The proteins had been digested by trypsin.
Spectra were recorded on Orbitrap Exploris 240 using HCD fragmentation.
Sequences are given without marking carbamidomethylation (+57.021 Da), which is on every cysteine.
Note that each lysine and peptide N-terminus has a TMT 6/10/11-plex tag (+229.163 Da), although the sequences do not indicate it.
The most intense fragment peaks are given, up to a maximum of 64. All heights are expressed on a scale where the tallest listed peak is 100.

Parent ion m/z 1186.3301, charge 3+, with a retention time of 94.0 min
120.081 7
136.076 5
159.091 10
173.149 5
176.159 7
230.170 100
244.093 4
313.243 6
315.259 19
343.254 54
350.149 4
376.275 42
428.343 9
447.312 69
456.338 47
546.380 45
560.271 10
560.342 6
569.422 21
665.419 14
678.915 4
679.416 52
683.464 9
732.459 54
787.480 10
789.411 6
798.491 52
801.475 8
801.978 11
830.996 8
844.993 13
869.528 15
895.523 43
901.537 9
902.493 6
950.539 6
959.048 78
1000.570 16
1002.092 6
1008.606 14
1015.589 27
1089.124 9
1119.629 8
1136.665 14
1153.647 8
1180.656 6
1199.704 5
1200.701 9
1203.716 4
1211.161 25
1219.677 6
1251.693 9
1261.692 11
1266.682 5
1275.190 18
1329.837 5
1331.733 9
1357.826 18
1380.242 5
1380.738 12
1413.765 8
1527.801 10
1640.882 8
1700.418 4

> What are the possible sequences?
LIINDAMKPFSLDIFEDQLYWVAK 99%

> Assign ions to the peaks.
376.275 y1, 447.312 y2, 546.380 y3, 732.459 y4, 895.523 y5, 1008.606 y6, 1136.665 y7, 1251.693 y8, 1380.738 y9, 1527.801 y10, 1640.882 y11, 1380.242 y19^2, 343.254 b1, 456.338 b2, 569.422 b3, 683.464 b4, 798.491 b5, 869.528 b6, 1000.570 b7, 1357.826 b8, 679.416 b8^2, 801.475 b10^2, 844.993 b11^2, 901.537 b12^2, 959.048 b13^2, 1015.589 b14^2, 1089.124 b15^2, 1153.647 b16^2, 1211.161 b17^2, 1275.190 b18^2, 1331.733 b19^2, 1119.629 y7-NH3, 950.539 b13-NH3^2, 1266.682 b18-NH3^2, 315.259 a1, 428.343 a2, 1329.837 a8, 1180.656 p-NH3^3, 244.093 int. DQ, 350.149 int. YW, 560.271 int. PFSLD, 560.342 int. AMK, 120.081 immonium F, 136.076 immonium Y, 159.091 immonium W, 230.170 whole tag, 801.978 b10^2 13C